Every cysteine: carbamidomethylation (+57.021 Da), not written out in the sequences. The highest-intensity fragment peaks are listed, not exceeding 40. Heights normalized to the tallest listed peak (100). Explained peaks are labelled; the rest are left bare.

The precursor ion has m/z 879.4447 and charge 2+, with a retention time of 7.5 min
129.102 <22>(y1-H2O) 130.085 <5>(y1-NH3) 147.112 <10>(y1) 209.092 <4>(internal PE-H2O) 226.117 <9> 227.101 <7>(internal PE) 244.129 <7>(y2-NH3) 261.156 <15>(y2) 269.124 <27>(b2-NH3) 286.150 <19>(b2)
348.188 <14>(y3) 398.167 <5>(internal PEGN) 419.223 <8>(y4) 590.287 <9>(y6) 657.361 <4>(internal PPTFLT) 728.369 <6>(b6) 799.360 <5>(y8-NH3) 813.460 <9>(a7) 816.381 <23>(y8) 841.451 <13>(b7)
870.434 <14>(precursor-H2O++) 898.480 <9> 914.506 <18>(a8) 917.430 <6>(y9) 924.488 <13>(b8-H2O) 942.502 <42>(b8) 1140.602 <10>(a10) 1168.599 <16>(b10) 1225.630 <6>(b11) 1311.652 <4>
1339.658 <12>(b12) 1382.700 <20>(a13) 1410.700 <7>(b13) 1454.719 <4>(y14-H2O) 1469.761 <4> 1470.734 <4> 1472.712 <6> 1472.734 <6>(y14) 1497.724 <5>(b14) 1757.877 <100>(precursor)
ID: ERPPTFLTPEGNASNK [very strong]
Mods: none
Monoisotopic mass: 1756.8744 Da
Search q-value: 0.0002
Precursor neutral mass: 1756.875 Da
Order not fixed by the main ion series: E1-R2, P3-F6, P9-E10

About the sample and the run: The digesting enzyme was trypsin. Acquisition was done on Orbitrap Fusion Lumos.